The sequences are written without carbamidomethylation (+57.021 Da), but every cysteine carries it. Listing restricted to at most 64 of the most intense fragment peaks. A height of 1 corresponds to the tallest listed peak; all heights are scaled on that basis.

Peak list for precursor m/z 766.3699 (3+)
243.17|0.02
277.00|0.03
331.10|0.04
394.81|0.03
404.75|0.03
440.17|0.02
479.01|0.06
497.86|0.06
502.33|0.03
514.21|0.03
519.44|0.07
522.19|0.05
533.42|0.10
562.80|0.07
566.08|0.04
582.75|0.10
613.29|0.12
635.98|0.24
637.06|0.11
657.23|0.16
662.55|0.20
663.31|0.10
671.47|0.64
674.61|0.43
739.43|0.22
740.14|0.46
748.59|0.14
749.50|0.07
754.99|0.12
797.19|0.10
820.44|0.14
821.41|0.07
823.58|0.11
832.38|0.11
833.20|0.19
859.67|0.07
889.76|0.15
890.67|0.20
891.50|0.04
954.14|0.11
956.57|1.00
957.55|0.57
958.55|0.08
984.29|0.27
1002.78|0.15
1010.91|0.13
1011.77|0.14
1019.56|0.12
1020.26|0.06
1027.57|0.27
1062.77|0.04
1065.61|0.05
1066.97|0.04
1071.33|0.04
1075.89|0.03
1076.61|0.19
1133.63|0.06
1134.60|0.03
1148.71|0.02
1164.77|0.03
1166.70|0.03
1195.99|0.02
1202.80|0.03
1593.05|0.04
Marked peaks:
y3 +ALK 331.10
y8 859.67
y9 +P 956.57
y9^2 479.01
y10 +A 1027.57
y10^2 514.21
y11 +H 1164.77
y11^2 582.75
y15 1593.05
y15^2 797.19
y17^2 +DA 889.76
y18^2 +K 954.14
y19^3 +N 674.61
b2 +FE 277.00
b4 +NK 519.44
b7 +DAN(+0.98) 820.44
b10 +GQQ 1133.63
b11^2 +H 635.98
b12^2 +A 671.47
b14^2 +PG 748.59
b18^2 984.29
b19^2 +A 1019.56
y2-NH3 243.17
y16-H2O^2 823.58
b4-NH3 502.33
b12-H2O^2 662.55
y14^2 or b14-H2O^2 739.43
y16^2 or b15-H2O^2 832.38
b7 M+1 821.41
y9 M+1 957.55
b10 M+1 1134.60
Best match: FENKDAN(+0.98)GQQHAPGWGLDALK (0.98)
Chemical formula: C101H149N29O33
Calculated monoisotopic mass: 2296.0873 Da
Error: +0.3 ppm
Share of listed intensity explained: 65%
Bonds covered: 12 of 20
Protein: Uncharacterized protein (NWMN_0347, A0A0H3K6W6)
Taxon: Staphylococcus aureus
Measured neutral mass: 2296.088 Da

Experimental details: Source species: Staphylococcus aureus subsp. aureus str. Newman. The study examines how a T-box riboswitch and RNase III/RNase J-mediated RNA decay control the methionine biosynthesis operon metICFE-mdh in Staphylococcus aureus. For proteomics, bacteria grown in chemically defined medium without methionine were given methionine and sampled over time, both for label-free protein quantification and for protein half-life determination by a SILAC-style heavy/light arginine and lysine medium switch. Recorded for this sample: strain: Newman; material: cells; medium: chemically defined medium without methionine; treatment: methionine addition after methionine deprivation; dose: 10 mM methionine. The digestion used trypsin. The fragment scans are low resolution (about ±0.5 m/z).